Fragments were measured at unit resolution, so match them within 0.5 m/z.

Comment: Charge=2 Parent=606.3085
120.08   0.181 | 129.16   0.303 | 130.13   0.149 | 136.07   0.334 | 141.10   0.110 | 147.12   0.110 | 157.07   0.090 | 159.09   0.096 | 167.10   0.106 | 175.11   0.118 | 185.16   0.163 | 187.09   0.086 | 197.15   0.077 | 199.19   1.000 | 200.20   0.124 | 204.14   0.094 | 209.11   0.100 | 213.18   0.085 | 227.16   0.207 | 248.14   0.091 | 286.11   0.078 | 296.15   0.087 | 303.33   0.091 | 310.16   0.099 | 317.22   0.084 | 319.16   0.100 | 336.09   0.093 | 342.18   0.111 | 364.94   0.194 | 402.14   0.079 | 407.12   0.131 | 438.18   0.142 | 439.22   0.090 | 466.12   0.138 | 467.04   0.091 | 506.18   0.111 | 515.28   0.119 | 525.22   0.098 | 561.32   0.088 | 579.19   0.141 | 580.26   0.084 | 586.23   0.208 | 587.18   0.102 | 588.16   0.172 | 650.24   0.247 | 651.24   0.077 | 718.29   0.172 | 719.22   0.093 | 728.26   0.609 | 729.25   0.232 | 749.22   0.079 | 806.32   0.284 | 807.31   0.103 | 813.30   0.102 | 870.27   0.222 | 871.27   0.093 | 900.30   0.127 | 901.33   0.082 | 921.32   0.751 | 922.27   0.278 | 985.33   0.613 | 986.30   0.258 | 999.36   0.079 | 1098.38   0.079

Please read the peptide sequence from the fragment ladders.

The neutral mass of the precursor (m/z 606.3085, 2+) is 1210.602 Da.

y ladder, read from the C-terminal end, beginning with water plus a proton (19.018):
y1 175.11: +156.09 = R
y3 319.16: +144.05 = a mass that would fit G + S
y4 466.12: +146.96 = maybe F, or M(+15.99)
y5 579.19: +113.07 = L/I
y6 650.24: +71.05 = A
y7 813.30: +163.06 = Y
y8 870.27: +56.97 = G
y9 985.33: +115.06 = D
y10 1098.38: +113.05 = L/I
The whole peptide (MH+) lies 113.23 above the last y ion, matching L/I

b-ion series, N-terminus onward, starting at 1.007 (a proton):
b2 227.16: +226.15 = a mass that would fit E + P, or L/I + L/I
b3 342.18: +115.02 = D

So far the sequence reads LLDGYAL{146.96}{144.05}R, with masses in place of the unread parts. Mass does not tell L from I, so L stands for either.

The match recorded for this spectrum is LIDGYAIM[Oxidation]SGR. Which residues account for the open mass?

146.96: M[Oxidation], 147.035 by calculation
144.05: SG, 144.053 by calculation
Its calculated mass is 1210.602 Da, and the precursor gives 1210.602.

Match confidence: 0.99
Marked peaks: 175.11 y1, 319.16 y3, 466.12 y4, 579.19 y5, 650.24 y6, 813.30 y7, 407.12 y7 2+, 870.27 y8, 985.33 y9, 1098.38 y10, 227.16 b2, 342.18 b3, 157.07 y1-H2O, 209.11 b2-H2O, 728.26 b7-H2O, 199.19 a2, 718.29 a7, 136.07 imm. Y, 651.24 y6 isotope, 729.25 b7-H2O isotope, 871.27 y8 isotope, 986.30 y9 isotope